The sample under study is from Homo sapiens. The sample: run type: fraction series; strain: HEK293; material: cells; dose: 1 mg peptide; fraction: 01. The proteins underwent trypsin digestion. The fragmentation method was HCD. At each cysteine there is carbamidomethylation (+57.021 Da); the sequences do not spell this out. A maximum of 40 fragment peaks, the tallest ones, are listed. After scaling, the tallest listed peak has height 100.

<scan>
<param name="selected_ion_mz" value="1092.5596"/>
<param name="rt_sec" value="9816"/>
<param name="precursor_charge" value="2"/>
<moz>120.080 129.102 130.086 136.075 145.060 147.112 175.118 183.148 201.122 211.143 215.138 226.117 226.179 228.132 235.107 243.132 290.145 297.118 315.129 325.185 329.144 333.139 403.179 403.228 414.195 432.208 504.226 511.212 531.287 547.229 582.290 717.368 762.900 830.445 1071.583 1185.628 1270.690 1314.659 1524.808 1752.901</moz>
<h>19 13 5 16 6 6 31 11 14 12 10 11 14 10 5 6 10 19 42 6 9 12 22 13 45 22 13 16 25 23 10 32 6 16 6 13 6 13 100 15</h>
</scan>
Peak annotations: 175.12: y1; 290.15: y2; 403.23: y3; 531.29: y4; 717.37: y5; 830.45: y6; 1071.58: y8; 1185.63: y9; 1314.66: y10; 1524.81: y12; 762.90: y12^2; 1752.90: y14; 145.06: b1; 333.14: b3; 432.21: b4; 547.23: b5; 315.13: b3-H2O; 414.20: b4-H2O; 183.15: internal LP-CO; 201.12: internal TV; 211.14: internal LP; 215.14: internal IE-CO; 243.13: internal IE; 403.18: internal STVD; 582.29: internal PIENQ
ID: [Carbamyl]-TSTVDLPIENQLLWQIDR (confidence 99%)
Chemical formula: C96H154N26O32
Protein match: Heat shock 70 kDa protein 4 (HSPA4, P34932)
Residues: 574-591
Measured neutral mass: 2183.105 Da